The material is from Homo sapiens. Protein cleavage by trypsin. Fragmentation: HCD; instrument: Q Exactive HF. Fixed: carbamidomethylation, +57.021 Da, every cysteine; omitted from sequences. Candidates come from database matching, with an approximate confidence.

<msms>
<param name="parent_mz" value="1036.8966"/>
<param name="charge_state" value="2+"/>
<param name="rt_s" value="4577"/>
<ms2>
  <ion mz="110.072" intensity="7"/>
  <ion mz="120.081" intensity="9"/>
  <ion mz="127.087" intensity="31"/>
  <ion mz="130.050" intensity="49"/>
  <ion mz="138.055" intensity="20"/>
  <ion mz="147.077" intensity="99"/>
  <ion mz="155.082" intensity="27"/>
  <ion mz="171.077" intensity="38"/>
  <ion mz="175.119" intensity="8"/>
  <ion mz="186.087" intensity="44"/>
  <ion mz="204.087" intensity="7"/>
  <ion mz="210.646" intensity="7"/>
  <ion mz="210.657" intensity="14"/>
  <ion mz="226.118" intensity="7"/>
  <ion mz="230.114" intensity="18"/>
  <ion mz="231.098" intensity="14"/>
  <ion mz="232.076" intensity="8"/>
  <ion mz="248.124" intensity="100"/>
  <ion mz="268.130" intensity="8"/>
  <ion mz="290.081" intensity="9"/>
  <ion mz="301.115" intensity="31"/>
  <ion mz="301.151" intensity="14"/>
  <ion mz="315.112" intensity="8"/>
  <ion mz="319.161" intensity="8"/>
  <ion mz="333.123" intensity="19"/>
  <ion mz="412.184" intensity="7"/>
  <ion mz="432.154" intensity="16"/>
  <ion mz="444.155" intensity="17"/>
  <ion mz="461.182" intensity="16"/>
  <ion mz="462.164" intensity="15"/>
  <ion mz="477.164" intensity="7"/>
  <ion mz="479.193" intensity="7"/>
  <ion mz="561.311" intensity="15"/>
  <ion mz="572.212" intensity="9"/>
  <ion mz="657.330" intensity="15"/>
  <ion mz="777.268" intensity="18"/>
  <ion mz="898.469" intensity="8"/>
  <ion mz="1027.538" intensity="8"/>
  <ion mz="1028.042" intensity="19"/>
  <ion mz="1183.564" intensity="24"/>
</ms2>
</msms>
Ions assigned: y1 = 147.077, y2 = 248.124, y3 = 319.161, y4 = 479.193, b2 = 186.087, b3 = 301.115, b4 = 432.154, b7 = 777.268, y1-NH3 = 130.050, y2-H2O = 230.114, y2-NH3 = 231.098, y3-H2O = 301.151, y4-H2O = 461.182, y4-NH3 = 462.164, internal CA = 232.076, internal EC = 290.081, internal CAT-H2O = 315.112, internal CAT = 333.123, internal MSEE = 477.164
Rank 1: NADMSEEMQQDSVECATQ [90%]
Modifications: only the fixed ones; Chemical formula: C78H125N23O37S3; Monoisotopic mass: 2071.7769 Da; Intensity explained: 62%; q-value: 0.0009; Source protein: Dynein light chain 1, cytoplasmic (DYNLL1, P63167); Protein positions: 10-27; Organism: Homo sapiens; Precursor neutral mass: 2071.779 Da